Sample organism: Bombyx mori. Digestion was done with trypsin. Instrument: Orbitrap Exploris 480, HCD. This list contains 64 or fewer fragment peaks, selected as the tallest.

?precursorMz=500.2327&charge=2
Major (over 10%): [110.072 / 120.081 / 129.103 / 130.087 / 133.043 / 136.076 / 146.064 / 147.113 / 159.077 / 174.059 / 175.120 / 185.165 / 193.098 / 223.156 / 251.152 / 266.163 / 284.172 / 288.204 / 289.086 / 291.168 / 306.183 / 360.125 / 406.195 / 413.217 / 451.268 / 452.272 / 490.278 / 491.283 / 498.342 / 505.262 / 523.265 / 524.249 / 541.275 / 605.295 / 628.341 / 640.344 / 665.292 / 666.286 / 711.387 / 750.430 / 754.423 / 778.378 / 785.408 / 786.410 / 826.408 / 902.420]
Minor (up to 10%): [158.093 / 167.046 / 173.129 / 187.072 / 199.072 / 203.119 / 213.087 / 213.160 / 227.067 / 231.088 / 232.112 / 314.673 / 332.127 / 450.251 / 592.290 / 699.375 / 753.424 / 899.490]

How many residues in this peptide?
The peptide is 8 residues long.

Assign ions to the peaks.
147.113: y1 +K; 284.172: y2 +H; 413.217: y3 +E; 541.275: y4 +Q; 640.344: y5 +V; 711.387: y6 +A; 826.408: y7 +D; 174.059: b1 +(+42.01)-M; 289.086: b2 +D; 360.125: b3 +A; 129.103: y1-18; 130.087: y1-17; 266.163: y2-18; 523.265: y4-18; 524.249: y4-17; 146.064: a1; 332.127: a3; 110.072: H immonium

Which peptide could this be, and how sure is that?
(+42.01)-MDAVQEHK
How sure: confident

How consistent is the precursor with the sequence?
That is an error of +1.7 ppm, since the calculated m/z is 500.2318.

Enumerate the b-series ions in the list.
b1, b2 and b3.

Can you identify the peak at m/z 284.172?
m/z 284.172 is identified as y2, representing the last 2 residues (HK), charge 1+.

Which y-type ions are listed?
y1, y2, y3, y4, y5, y6 and y7.